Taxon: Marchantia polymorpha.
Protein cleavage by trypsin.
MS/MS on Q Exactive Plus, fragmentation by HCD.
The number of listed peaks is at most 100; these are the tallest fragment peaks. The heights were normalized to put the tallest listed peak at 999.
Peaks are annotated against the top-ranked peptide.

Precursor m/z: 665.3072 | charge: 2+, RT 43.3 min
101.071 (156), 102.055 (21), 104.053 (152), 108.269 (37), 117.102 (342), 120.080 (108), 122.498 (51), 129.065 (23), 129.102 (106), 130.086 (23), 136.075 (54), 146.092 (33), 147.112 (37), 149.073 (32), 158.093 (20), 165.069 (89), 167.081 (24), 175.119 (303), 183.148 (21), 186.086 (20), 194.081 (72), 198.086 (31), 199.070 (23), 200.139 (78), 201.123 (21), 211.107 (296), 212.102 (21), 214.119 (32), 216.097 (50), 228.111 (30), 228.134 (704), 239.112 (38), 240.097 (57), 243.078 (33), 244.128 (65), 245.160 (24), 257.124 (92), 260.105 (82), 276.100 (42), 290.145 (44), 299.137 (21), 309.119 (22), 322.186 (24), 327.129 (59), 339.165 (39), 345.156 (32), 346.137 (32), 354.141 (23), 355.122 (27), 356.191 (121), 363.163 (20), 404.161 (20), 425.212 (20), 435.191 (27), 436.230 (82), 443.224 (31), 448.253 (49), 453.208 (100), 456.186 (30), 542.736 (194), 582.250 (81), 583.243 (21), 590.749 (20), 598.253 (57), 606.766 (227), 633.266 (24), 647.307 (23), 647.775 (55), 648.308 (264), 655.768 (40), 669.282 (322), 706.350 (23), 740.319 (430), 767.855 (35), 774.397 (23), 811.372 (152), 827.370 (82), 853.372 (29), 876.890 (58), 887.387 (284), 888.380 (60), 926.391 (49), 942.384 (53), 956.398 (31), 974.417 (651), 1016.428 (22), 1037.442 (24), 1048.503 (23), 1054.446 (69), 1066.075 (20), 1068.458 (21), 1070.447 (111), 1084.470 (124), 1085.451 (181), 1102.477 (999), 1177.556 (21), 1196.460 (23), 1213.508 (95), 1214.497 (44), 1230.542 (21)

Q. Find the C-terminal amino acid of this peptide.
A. Arginine, written R.

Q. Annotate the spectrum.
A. 175.119 y1 +R, 290.145 y2 +D, 453.208 y3 +Y, 582.250 y4 +E, 669.282 y5 +S, 740.319 y6 +A, 887.387 y7 +F, 974.417 y8 +S, 1102.477 y9 +Q, 1230.542 y10 +Q, 228.134 b2 +VQ, 356.191 b3 +Q, 443.224 b4 +S, 158.093 y1-NH3, 1084.470 y9-H2O, 1085.451 y9-NH3, 542.736 y9-H2O 2+, 1213.508 y10-NH3, 606.766 y10-H2O 2+, 211.107 b2-NH3, 339.165 b3-NH3, 425.212 b4-H2O, 200.139 a2, 198.086 QS-H2O internal, 216.097 QS internal, 257.124 QQ internal, 345.156 QSF-H2O internal, 363.163 QSF internal, 101.071 imm(Q), 102.055 imm(E), 120.080 imm(F), 136.075 imm(Y)

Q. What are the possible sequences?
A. VQQSFASEYDR (almost certain)
Likely co-fragmented peptide: M[+15.9949]QQDYPDNFR/2 at m/z 665.28, with 276.100 b2, 322.186 y2, 404.161 b3, 436.230 y3, 648.308 y5, 811.372 y6, 926.391 y7